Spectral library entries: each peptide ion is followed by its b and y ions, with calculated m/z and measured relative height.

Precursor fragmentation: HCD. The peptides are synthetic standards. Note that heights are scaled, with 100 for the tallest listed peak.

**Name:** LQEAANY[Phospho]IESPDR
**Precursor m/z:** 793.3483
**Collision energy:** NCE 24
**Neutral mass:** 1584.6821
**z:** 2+
mass intensity label
175.119 6 y1
242.150 100 b2
371.193 56 b3
387.199 50 y3
442.230 31 b4
474.231 69 y4
513.267 34 b5
603.273 35 y5
672.777 11 y11++
716.357 43 y6
736.806 24 y12++
870.339 22 b7
959.387 54 y7
983.423 8 b8
1073.430 78 y8
1112.466 22 b9
1144.467 88 y9
1215.504 76 y10
1344.547 94 y11
END

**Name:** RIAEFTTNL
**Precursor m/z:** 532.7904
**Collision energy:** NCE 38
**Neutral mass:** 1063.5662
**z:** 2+
mass intensity label
132.102 16 y1
246.145 11 y2
270.192 6 b2
341.230 12 b3
359.698 3 b6++
470.272 100 b4
617.341 50 b5
718.388 21 b6
819.436 13 b7
933.479 14 b8
END

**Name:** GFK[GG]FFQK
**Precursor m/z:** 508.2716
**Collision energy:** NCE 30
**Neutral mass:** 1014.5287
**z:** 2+
mass intensity label
147.113 49 y1
205.097 18 b2
275.171 25 y2
406.227 21 y5++
422.240 44 y3
447.235 59 b3
479.761 46 y6++
569.308 100 y4
594.303 15 b4
741.372 13 b5
811.446 100 y5
869.430 8 b6
958.515 2 y6
END

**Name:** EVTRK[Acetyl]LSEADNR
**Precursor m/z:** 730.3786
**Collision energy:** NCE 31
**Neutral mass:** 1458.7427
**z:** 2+
mass intensity label
175.119 9 y1
289.162 100 y2
475.226 11 y4
486.267 3 b4
565.799 1 y9++
604.269 2 y5
616.323 2 y10++
656.373 2 b5
665.857 14 y11++
691.301 10 y6
769.457 5 b6
804.385 7 y7
856.489 3 b7
974.490 8 y8
985.531 13 b8
1056.568 4 b9
1171.595 94 b10
1285.638 6 b11
END

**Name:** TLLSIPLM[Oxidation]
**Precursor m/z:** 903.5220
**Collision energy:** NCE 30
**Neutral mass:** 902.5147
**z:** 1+
mass intensity label
166.053 16 y1
215.139 15 b2
279.137 10 y2
328.223 5 b3
376.190 100 y3
415.255 9 b4
489.274 5 y4
END

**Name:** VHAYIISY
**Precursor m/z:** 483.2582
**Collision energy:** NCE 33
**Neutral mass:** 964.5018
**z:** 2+
mass intensity label
182.081 100 y1
237.135 35 b2
269.113 74 y2
308.172 49 b3
471.235 55 b4
584.319 57 b5
697.403 12 b6
784.435 2 b7
END

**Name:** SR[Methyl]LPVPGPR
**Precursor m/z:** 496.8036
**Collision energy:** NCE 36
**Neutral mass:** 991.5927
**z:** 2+
mass intensity label
175.119 12 y1
234.650 2 b4++
258.156 10 b2
272.172 4 y2
311.687 5 y6++
329.193 3 y3
361.221 1 b7++
368.229 3 y7++
371.240 9 b3
426.246 39 y4
453.288 3 y8++
525.314 6 y5
567.361 58 b5
622.367 100 y6
721.436 25 b7
735.451 46 y7
818.488 4 b8
END

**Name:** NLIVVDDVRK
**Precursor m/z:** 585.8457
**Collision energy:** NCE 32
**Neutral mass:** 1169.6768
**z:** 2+
mass intensity label
228.134 68 b2
303.214 2 y2
341.218 51 b3
366.206 4 y6++
402.282 31 y3
415.740 6 y7++
440.287 7 b4
472.282 15 y8++
517.309 12 y4
528.824 2 y9++
632.336 19 y5
731.405 56 y6
830.473 100 y7
943.557 53 y8
END

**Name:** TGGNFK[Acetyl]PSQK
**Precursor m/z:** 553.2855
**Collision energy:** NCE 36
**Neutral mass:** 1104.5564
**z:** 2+
mass intensity label
147.113 7 y1
159.076 19 b2
216.098 9 b3
275.171 7 y2
330.141 8 b4
362.203 14 y3
388.719 2 y6++
459.256 100 y4
477.209 5 b5
629.362 26 y5
776.430 13 y6
890.473 4 y7
947.495 7 y8
1004.516 5 y9
END

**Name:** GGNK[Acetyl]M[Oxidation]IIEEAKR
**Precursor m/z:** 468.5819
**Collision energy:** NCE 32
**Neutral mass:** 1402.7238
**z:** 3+
mass intensity label
115.050 12 b2
175.119 37 y1
187.629 7 y3++
229.093 6 b3
252.150 5 y4++
273.621 5 b5++
316.672 14 y5++
373.214 26 y6++
374.251 15 y3
399.199 11 b4
429.756 20 y7++
503.294 54 y4
546.234 20 b5
588.326 39 y9++
632.336 100 y5
645.348 19 y10++
659.318 18 b6
745.420 27 y6
858.504 14 y7
END